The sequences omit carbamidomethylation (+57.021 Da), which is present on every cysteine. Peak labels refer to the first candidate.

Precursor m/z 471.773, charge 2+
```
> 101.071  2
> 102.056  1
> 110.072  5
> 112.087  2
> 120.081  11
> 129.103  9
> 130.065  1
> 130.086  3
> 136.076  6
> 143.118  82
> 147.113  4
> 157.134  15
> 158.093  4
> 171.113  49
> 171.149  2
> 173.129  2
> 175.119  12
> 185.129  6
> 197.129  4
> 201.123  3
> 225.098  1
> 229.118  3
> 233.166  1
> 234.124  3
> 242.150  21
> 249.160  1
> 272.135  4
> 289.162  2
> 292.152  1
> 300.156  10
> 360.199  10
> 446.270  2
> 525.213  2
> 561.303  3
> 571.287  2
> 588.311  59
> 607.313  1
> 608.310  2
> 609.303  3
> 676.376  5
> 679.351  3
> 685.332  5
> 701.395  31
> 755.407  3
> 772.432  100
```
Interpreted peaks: 772.432 y7, 143.118 a2, 588.311 y5, 171.113 b2, 701.395 y6, 242.150 b3, 157.134 int(AL-CO), 175.119 y1, 300.156 int(ALD), 360.199 y3, 185.129 int(AL), 158.093 y1-NH3, 272.135 y2-NH3, 755.407 y7-NH3, 201.123 int(LD-CO), 229.118 int(LD), 289.162 y2, 571.287 y5-NH3, 112.087 immonium R-NH3
Peptide call: AVALDLANR (0.99)
PTMs: none
Calculated mass: 941.5294 Da
Share of listed intensity explained: 83%
Cleavages seen: 6 of 8
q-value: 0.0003
Protein: Short-chain dehydrogenase, putative (Tb05.30H13.140, Q57VE2)
Position in protein: 61-69
Neutral mass: 941.531 Da

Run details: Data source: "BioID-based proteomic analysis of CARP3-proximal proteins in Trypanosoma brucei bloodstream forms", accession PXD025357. Sample source (organism): Trypanosoma brucei. enzyme=trypsin. The measurements were made on Q Exactive. Charge deconvolution was applied to those fragments whose charge was readable.